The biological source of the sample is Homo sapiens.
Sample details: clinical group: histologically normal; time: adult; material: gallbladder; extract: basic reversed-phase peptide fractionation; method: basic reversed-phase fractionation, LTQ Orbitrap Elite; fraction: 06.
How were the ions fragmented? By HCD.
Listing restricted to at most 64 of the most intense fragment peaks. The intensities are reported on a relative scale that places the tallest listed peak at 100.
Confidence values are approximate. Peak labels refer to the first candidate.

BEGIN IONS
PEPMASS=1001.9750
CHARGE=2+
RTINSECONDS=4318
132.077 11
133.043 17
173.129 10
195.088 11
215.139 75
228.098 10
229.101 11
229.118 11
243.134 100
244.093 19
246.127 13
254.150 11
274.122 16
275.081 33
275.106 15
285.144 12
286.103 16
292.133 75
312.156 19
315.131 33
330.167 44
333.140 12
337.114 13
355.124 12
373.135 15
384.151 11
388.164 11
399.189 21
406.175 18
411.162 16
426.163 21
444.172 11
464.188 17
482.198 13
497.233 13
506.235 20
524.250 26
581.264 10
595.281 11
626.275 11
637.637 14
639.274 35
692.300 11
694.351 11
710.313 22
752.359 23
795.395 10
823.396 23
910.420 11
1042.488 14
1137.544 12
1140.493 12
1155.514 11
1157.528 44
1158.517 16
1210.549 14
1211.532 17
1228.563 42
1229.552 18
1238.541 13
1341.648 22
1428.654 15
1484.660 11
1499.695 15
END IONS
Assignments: 133.043 immonium C(cam), 195.088 int. GH, 215.139 a2, 229.118 int. LD, 243.134 b2, 244.093 int. AN[Deamidated]G, 274.122 y2-H2O, 275.081 int. NC[Carbamidomethyl], 292.133 y2, 312.156 b3-H2O, 330.167 b3, 333.140 int. SSSA, 388.164 y3-H2O, 399.189 b4-H2O, 406.175 y3, 411.162 int. N[Deamidated]GHT, 1042.488 y9, 1140.493 y10-NH3, 1155.514 b12, 1157.528 y10, 1210.549 y11-H2O, 1211.532 y11-NH3, 1228.563 y11, 1238.541 b13-H2O, 1341.648 y12, 1428.654 y13, 1484.660 b15, 1499.695 y14
Assignment: IESSSASLAN[Deamidated]GHTLDLNC[Carbamidomethyl]L
Certainty: almost certain
Also possible: none found
Modified residues: deamidation on N10 and carbamidomethylation on C18
Elemental formula: C82H135N23O33S
Matched intensity: 57%
Backbone bonds with an ion: 12 of 18
Protein: Basement membrane-specific heparan sulfate proteoglycan core protein (HSPG2, P98160)
Measured neutral mass: 2001.935 Da